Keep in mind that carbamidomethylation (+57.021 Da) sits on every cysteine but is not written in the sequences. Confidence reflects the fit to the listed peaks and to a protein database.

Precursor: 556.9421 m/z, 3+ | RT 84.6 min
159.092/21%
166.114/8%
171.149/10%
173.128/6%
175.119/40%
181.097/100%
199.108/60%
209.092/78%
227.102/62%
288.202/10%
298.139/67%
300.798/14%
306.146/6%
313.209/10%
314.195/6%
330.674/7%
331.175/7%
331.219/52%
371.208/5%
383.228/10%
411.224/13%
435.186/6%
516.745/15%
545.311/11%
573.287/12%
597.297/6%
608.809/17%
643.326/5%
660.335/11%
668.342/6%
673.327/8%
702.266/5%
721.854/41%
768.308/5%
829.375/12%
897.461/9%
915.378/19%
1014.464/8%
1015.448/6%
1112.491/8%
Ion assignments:
175.119  y1 +R
331.219  y2 +R
166.114  y2++
545.311  y4 +VD
660.335  y5 +D
330.674  y5++
516.745  y8++ +WAD
573.287  y9++ +I
608.809  y10++ +A
673.327  y11++ +E
721.854  y12++ +P
227.102  b2 +EP
313.209  y2-H2O
314.195  y2-NH3
829.375  y7-NH3
1014.464  y8-H2O
1015.448  y8-NH3
209.092  b2-H2O
306.146  b3-H2O
435.186  b4-H2O
199.108  a2
298.139  internal PEA
371.208  internal AIW
411.224  internal PEAI
668.342  internal PEAIWA
159.092  imm W
Top hit: EPPEAIWADDVDRR [90%]
Chemical formula: C72H109N21O25; Calculated monoisotopic mass: 1667.7903 Da; Explained intensity: 73%; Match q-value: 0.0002; Protein match: Pyruvate kinase PKLR (Pklr, P12928); Species: Rattus norvegicus; Residues the ladder does not order: E1-P2, W7-D9, V11-D12

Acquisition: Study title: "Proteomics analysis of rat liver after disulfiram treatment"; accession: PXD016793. Material from Rattus norvegicus was analysed. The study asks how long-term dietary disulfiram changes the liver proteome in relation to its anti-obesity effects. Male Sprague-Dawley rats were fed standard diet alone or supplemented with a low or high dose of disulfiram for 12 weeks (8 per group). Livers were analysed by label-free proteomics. Protein digestion was performed with trypsin. Fragment spectra were generated by HCD and measured on Q Exactive.